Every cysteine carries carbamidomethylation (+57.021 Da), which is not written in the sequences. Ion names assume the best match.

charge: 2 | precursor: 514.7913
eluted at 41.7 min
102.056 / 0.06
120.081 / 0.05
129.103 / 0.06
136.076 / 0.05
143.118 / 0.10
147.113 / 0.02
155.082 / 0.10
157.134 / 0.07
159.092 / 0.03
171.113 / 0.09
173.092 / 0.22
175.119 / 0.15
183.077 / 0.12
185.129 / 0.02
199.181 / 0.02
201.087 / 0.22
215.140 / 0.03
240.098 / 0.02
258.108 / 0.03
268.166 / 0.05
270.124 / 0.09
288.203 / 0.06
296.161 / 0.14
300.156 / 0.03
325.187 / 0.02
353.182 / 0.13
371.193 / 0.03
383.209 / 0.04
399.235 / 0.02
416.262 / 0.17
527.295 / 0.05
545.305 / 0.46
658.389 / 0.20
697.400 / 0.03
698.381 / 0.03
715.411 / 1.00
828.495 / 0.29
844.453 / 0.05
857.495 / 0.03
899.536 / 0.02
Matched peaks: y1 +R at 175.119; y2 +L at 288.203; y3 +Q at 416.262; y4 +E at 545.305; y5 +L at 658.389; y6 +G at 715.411; y7 +L at 828.495; y8 +A at 899.536; b2 +EA at 201.087; b4 +LG at 371.193; y3-NH3 at 399.235; y4-H2O at 527.295; y6-H2O at 697.400; y6-NH3 at 698.381; b2-H2O at 183.077; b3-H2O at 296.161; b4-H2O at 353.182; a1 at 102.056; a2 at 173.092; internal-LG-CO at 143.118; internal-AL-CO at 157.134; internal-LG at 171.113; internal-AL at 185.129; internal-EQ-H2O at 240.098; internal-EQ at 258.108; internal-GLE at 300.156
Potential peptides: {"EALGLEQLR": "high"}
PTMs: none
Molecular formula: C44H77N13O15
Monoisotopic mass: 1027.5662 Da
Precursor error: +1.8 ppm
Bonds covered: 8 of 8
Precursor neutral mass: 1027.568 Da
Residues the ladder does not order: none

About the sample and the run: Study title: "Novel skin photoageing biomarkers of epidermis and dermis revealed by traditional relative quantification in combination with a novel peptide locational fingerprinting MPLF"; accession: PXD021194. Origin (species): Homo sapiens. Enzyme: trypsin. Spectrometer: Q Exactive.